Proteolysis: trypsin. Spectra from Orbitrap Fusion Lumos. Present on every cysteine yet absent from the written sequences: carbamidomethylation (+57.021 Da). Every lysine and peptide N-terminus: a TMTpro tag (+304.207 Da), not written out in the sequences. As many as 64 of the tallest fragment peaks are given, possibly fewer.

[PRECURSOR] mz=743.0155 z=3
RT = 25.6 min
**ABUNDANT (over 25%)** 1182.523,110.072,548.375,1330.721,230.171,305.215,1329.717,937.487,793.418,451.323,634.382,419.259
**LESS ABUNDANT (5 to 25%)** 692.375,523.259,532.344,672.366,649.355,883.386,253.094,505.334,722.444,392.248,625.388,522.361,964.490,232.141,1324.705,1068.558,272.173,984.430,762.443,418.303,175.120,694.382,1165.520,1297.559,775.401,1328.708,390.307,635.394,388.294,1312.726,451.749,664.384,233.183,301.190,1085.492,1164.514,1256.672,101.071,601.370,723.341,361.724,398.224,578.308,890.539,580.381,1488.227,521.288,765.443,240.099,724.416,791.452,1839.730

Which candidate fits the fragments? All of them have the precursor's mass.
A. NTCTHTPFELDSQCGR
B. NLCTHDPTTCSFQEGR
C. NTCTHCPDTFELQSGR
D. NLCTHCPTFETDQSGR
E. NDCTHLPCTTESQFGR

Candidate B.

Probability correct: 0.99
Explained peaks: imm Q = 101.071, imm H = 110.072, y1 = 175.120, y2 = 232.141, whole tag = 305.215, b1 = 419.259, b6^2 = 523.259, b2 = 532.344, a3 = 664.384, b3 = 692.375, y6 = 723.341, b4-H2O = 775.401, b4 = 793.418, y7 = 883.386, y8 = 984.430, y10-H2O = 1164.514, y10-H2O 13C = 1165.520, y10 = 1182.523, y11 = 1297.559